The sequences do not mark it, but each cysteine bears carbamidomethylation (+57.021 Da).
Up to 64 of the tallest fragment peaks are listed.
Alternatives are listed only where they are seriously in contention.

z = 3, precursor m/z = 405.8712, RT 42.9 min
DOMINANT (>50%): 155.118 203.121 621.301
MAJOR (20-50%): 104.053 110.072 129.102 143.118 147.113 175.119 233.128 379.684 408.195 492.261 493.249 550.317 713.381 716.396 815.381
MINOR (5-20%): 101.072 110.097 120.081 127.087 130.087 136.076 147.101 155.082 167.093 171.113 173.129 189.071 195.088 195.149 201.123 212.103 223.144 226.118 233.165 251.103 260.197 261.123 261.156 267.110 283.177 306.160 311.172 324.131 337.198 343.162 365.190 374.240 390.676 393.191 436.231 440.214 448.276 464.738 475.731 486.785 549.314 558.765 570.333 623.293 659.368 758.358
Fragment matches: 175.119 = y1, 306.160 = y2, 393.191 = y3, 492.261 = y4, 621.301 = y5, 758.358 = y6, 379.684 = y6++, 815.381 = y7, 408.195 = y7++, 464.738 = y8++, 493.249 = y9++, 558.765 = y10++, 203.121 = a2, 324.131 = GHE internal, 365.190 = GLGH internal, 104.053 = imm M, 110.072 = imm H
Possible peptides: {"VMGLGHEVSMR": "99%"}
Mods: none; Formula: C50H86N16O15S2; Theoretical neutral mass: 1214.5900 Da; Explained intensity: 36%; Bond coverage: 10 of 10; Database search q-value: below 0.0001; Protein's organism: Chlamydomonas reinhardtii; Neutral mass: 1214.592 Da

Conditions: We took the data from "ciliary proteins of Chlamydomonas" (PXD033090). The origin of the sample is Chlamydomonas reinhardtii. Sample conditions: strain: 21gr (CC-1690, mt+); genotype: wild type; material: cilia. Proteolytic enzyme: trypsin. MS/MS on Q Exactive HF, fragmentation by HCD.